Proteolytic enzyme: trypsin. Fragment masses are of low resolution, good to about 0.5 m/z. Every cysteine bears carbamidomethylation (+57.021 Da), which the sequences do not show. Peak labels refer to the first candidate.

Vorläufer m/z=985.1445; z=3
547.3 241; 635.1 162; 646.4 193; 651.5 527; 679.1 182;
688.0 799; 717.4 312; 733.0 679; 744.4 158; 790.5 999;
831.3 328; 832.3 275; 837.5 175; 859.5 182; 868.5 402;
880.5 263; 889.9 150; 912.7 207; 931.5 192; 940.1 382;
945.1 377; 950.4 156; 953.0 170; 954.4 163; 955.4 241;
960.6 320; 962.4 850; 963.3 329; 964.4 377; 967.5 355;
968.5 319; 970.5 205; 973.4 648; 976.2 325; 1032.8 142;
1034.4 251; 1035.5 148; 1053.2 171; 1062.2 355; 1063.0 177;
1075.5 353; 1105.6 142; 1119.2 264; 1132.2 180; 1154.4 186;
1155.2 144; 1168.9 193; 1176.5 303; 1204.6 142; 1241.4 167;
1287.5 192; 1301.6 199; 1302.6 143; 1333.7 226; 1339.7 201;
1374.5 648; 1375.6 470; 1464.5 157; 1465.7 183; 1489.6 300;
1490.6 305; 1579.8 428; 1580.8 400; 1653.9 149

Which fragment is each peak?
717.4 is y_6; 831.3 is y_7; 962.4 is y_8; 1075.5 is y_9; 1176.5 is y_10; 1374.5 is y_12; 688.0 is y_12(2+); 1489.6 is y_13; 960.6 is y_17(2+); 1032.8 is y_19(2+); 547.3 is b_4; 1034.4 is b_9; 1301.6 is b_12; 651.5 is b_12(2+); 733.0 is b_13(2+); 1579.8 is b_14; 790.5 is b_14(2+); 889.9 is b_16(2+); 940.1 is b_17(2+); 1062.2 is b_19(2+); 1119.2 is b_20(2+); 1154.4 is b_21(2+); 880.5 is b_16-H2O(2+); 1053.2 is b_19-H2O(2+); 963.3 is y_8+i; 1035.5 is b_9+i; 1302.6 is b_12+i; 1375.6 is y_12+i; 1490.6 is y_13+i; 1580.8 is b_14+i

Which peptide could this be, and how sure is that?
1) YINRPVM(ox)SGPGLYDPTTIMNADELNR	almost certain

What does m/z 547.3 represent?
The ion at m/z 547.3 is b_4, corresponding to the first 4 residues (YINR), charge 1+.